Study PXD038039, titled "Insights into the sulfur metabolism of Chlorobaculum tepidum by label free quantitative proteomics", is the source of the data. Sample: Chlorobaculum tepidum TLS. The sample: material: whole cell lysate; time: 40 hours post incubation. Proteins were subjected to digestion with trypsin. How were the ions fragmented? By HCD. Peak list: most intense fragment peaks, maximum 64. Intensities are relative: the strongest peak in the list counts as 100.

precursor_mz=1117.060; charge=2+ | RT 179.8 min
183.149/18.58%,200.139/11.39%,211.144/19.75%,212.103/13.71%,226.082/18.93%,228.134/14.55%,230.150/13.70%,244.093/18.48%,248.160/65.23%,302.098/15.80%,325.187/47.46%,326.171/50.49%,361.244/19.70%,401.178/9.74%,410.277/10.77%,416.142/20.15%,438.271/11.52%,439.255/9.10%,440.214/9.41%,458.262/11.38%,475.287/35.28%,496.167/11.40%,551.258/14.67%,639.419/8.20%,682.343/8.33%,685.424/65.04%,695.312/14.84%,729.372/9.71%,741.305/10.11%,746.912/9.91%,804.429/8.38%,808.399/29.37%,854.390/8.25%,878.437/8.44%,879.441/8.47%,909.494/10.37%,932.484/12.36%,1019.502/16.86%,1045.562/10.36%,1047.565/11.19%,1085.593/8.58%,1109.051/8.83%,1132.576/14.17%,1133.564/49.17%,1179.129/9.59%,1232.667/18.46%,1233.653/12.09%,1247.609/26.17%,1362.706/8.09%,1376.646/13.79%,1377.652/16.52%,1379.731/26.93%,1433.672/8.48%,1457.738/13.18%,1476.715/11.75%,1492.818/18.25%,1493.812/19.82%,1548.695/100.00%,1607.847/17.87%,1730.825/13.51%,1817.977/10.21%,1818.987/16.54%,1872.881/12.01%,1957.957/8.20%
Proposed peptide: GDENPLDIFFREDPINITK (99%)
PTMs: none
Formula: C100H153N25O33
Theoretical neutral mass: 2232.1063 Da
Protein: arsenite-transporting ATPase (CT0980, Q8KDR5)
Position in protein: 307-325
Protein's organism: Chlorobaculum tepidum
Neutral mass: 2232.105 Da
Termini: one end was not made by the enzyme
Order taken from the database: G1-E3, P5-L6, R11-E12, P14-I15, T18-K19
Identified fragments:
b13+: 1548.695
y2+: 248.160
y6+: 685.424
int. PLD: 326.171
int. NPL: 325.187
y4+: 475.287
y11+: 1379.731
b4+: 416.142
y12+ isotope: 1493.812
int. PL: 211.144
y3+: 361.244
int. EN-H2O: 226.082
int. PL-CO: 183.149
int. EN: 244.093
y10+: 1232.667
y12+: 1492.818
y13+: 1607.847
y15+ isotope: 1818.987
b3+: 302.098
int. IN: 228.134
int. NP: 212.103
y2-H2O+: 230.150
b16+: 1872.881
int. PINI: 438.271
b5-NH3+: 496.167
int. IN-CO: 200.139
y4-NH3+: 458.262
y15++: 909.494
y15+: 1817.977
b7+: 741.305
y12++: 746.912
int. RED: 401.178
int. NPLD: 440.214
int. PLDI: 439.255
y9+: 1085.593
b12+: 1433.672
y13++: 804.429
b8+: 854.390
y11-NH3+: 1362.706